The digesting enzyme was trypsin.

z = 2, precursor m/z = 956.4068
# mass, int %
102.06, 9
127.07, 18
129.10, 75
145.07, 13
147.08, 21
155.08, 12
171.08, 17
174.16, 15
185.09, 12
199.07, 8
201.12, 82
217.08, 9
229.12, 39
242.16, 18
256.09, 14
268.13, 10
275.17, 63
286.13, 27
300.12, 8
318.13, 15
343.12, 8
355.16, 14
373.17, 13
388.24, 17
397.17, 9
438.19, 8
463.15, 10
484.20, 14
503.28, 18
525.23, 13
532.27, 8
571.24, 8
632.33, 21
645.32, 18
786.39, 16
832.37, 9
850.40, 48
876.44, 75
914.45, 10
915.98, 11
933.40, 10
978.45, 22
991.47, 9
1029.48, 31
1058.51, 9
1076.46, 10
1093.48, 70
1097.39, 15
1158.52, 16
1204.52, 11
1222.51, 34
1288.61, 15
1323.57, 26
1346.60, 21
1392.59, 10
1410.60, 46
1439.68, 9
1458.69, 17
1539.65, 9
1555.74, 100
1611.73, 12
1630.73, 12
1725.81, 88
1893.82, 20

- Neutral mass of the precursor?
  Neutral mass: 1910.799 Da; formula: (m/z − 1.00728) × 2.

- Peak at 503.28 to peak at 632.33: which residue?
  The match is glutamate (E): gap 129.05, residue mass 129.04.

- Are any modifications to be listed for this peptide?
  Yes. Mods: oxidation on M12.

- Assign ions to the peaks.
  201.12 -> a2, 1093.48 -> y9, 275.17 -> y2, 850.40 -> y7, 1410.60 -> y12, 229.12 -> b2, 1222.51 -> y10, 1029.48 -> y9-CH4SO, 1323.57 -> y11, 978.45 -> y8, 632.33 -> y5, 147.08 -> y1, 1346.60 -> y12-CH4SO, 503.28 -> y4, 1158.52 -> y10-CH4SO, 786.39 -> y7-CH4SO, 318.13 -> internal-EST, 484.20 -> b5-H2O, 355.16 -> b4-H2O, 373.17 -> b4, 1204.52 -> y10-H2O, 463.15 -> internal-AM[Oxidation]ED, 1076.46 -> y9-NH3, 1392.59 -> y12-H2O, 268.13 -> b3-H2O, 914.45 -> y8-CH4SO, 217.08 -> internal-SE, 102.06 -> imm. E, 1539.65 -> y13, 571.24 -> b6-H2O, 199.07 -> internal-SE-H2O, 300.12 -> internal-EST-H2O

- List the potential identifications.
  {"DIGSESTEDQAM[Oxidation]EDIKQ": "99%"}

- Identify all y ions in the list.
  y1, y2, y4, y5, y7, y8, y9, y10, y11, y12 and y13.